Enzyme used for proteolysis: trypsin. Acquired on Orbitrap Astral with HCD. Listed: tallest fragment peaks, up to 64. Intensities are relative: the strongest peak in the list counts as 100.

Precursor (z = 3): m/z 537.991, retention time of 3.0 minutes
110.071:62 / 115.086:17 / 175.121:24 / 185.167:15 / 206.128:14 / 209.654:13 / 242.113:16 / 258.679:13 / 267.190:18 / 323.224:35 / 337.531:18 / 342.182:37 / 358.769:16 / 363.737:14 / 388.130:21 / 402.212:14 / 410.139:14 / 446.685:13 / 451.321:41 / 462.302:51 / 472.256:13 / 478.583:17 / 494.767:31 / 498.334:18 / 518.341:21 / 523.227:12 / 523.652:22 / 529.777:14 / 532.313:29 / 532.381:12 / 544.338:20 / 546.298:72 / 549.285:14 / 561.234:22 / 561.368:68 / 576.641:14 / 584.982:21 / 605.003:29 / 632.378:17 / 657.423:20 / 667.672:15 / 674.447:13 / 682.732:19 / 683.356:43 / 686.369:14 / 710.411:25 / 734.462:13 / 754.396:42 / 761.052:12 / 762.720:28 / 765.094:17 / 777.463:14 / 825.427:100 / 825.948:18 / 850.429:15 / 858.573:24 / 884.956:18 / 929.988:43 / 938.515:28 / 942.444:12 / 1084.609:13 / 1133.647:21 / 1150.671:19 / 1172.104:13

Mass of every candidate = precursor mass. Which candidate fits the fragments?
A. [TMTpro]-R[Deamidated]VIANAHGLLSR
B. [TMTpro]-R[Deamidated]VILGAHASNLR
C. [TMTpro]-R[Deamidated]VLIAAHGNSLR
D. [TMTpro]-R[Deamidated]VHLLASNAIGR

C, which is [TMTpro]-R[Deamidated]VLIAAHGNSLR. Counting the matched b and y ions gives 6 for A, 7 for B, 12 for C and 4 for D.

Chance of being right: 90%
Annotation:
  110.071 imm H
  175.121 y1
  342.182 y6^2
  462.302 b1
  472.256 y4-NH3
  532.313 precursor-NH3^3
  544.338 b2-NH3
  546.298 y5
  561.368 b2
  657.423 b3-NH3
  674.447 b3
  683.356 y6
  754.396 y7
  825.427 y8
  858.573 b5
  938.515 y9
  1133.647 y11-NH3
  1150.671 y11